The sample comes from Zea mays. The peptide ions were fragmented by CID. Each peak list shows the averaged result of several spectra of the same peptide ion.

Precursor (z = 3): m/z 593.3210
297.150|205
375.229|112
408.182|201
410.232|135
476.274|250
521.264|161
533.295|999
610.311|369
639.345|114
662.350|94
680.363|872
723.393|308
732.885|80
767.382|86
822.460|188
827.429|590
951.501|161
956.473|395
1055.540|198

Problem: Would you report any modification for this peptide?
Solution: No modifications to list.

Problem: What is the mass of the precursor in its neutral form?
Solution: Neutral mass: 1776.941 Da; formula: (m/z − 1.00728) × 3.

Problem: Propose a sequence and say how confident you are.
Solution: AIEPQALVEFFGTLSR
Assignment confidence: 0.99

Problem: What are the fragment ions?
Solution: 297.150: internal-PQA | 375.229: y3 | 410.232: internal-PQAL | 476.274: y4 | 521.264: b5-H2O | 533.295: y5 | 610.311: b6 | 662.350: y6-H2O | 680.363: y6 | 723.393: b7 | 732.885: y13 2+ | 822.460: b8 | 827.429: y7 | 951.501: b9 | 956.473: y8 | 1055.540: y9